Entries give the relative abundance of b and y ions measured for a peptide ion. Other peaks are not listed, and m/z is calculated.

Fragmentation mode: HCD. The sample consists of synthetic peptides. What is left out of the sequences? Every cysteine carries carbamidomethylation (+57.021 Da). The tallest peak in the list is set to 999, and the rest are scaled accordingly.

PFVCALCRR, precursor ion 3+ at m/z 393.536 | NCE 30
175.119(80) y_1
245.128(50) b_2
246.129(20) y_3 2+
338.190(20) y_5 2+
344.197(30) b_3
418.205(160) y_6 2+
467.739(519) y_7 2+
491.251(20) y_3
541.273(999) y_8 2+
835.403(20) y_6

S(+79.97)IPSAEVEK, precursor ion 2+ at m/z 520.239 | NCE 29
147.113(30) y_1
281.090(20) b_2
375.224(20) y_3
380.198(999) y_7 2+
504.266(10) y_4
575.304(40) y_5
662.336(110) y_6
759.388(559) y_7

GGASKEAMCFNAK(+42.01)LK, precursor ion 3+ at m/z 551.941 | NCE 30
115.050(50) b_2
147.113(190) y_1
186.087(120) b_3
260.197(150) y_2
273.119(30) b_4
301.151(40) b_7 2+
381.729(40) y_6 2+
401.214(30) b_5
430.302(300) y_3
446.686(40) b_9 2+
461.744(160) y_7 2+
501.340(589) y_4
530.257(50) b_6
601.294(729) b_7
615.382(999) y_5
691.352(150) y_11 2+
732.334(749) b_8
734.868(320) y_12 2+
762.451(929) y_6
770.387(180) y_13 2+
892.365(350) b_9
922.482(529) y_7
1039.434(50) b_10
1053.522(40) y_8
1124.559(40) y_9

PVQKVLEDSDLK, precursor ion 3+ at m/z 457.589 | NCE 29
147.113(549) y_1
197.128(290) b_2
260.197(999) y_2
276.679(90) b_5 2+
325.187(170) b_3
333.221(60) b_6 2+
375.224(50) y_3
410.208(20) y_7 2+
453.282(120) b_4
455.256(60) b_8 2+
462.256(170) y_4
523.790(110) y_9 2+
552.350(100) b_5
556.285(370) b_10 2+
577.283(250) y_5
587.819(100) y_10 2+
637.354(200) y_11 2+
665.434(50) b_6
706.325(390) y_6
794.477(20) b_7
819.409(370) y_7
918.478(220) y_8
1046.573(140) y_9
1111.563(70) b_10

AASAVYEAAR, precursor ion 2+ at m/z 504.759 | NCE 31
143.081(230) b_2
175.119(50) y_1
230.114(150) b_3
246.156(30) y_2
301.151(150) b_4
305.153(20) y_5 2+
317.193(120) y_3
354.687(70) y_6 2+
400.219(60) b_5
433.722(10) y_8 2+
446.236(220) y_4
609.299(999) y_5
708.367(470) y_6
779.405(190) y_7
866.437(350) y_8
937.474(20) y_9

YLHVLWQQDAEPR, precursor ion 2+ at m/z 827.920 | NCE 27
175.119(40) y_1
272.172(480) y_2
401.214(50) y_3
414.214(999) b_3
472.251(230) y_4
513.282(589) b_4
587.278(70) y_5
626.366(390) b_5
689.847(919) y_11 2+
715.337(170) y_6
746.389(50) y_12 2+
812.445(180) b_6
843.396(360) y_7
940.504(80) b_7
1029.475(749) y_8
1068.562(50) b_8
1142.559(939) y_9
1183.589(40) b_9
1241.627(440) y_10
1378.686(50) y_11
1383.669(110) b_11

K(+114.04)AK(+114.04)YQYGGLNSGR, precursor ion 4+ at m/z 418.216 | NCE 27
160.090(70) y_3 2+
175.119(150) y_1
217.111(70) y_4 2+
232.140(260) y_2
278.664(60) b_3 2+
314.182(150) b_2
319.172(639) y_3
360.195(50) b_4 2+
424.225(50) b_5 2+
433.215(999) y_4
505.756(110) b_6 2+
534.267(110) b_7 2+
546.299(50) y_5
556.320(120) b_3
562.778(190) b_8 2+
603.321(130) y_6
619.320(50) b_9 2+
660.342(170) y_7
719.383(60) b_4
823.406(90) y_8
847.442(60) b_5
1010.505(40) b_6

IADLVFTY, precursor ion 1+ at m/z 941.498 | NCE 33
182.081(20) y_1
185.128(50) b_2
283.129(90) y_2
300.155(999) b_3
413.239(340) b_4
430.197(30) y_3
512.308(130) b_5
659.376(30) b_6